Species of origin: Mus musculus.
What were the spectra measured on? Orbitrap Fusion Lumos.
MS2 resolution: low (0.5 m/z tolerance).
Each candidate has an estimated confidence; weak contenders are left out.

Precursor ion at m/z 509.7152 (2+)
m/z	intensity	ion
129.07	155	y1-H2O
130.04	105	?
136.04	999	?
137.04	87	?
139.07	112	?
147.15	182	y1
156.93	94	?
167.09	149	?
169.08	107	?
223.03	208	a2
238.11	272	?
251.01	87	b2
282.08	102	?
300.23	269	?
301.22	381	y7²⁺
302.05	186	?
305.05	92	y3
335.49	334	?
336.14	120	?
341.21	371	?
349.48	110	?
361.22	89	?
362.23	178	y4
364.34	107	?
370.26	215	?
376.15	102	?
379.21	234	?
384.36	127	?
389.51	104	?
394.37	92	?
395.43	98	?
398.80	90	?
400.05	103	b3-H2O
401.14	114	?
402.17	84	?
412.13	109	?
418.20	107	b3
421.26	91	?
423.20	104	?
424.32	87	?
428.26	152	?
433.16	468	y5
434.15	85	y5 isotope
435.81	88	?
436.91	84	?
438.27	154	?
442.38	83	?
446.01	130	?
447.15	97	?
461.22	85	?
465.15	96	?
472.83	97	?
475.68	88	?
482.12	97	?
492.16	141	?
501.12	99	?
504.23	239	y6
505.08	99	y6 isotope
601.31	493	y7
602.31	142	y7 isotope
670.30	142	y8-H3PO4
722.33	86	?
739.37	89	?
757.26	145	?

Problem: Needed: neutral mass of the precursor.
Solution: Neutral mass = 2 × (m/z − 1.00728) = 1017.416 Da.

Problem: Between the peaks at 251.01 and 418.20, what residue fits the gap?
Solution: A difference of 167.19 is observed; it matches serine (S) with phosphorylation, residue mass 167.00.

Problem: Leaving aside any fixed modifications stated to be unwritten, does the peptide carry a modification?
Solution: Yes, it has phosphorylation on S3.

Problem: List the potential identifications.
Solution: YSS(+79.97)PAAGSAK, 98%

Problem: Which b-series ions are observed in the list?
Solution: b2 and b3.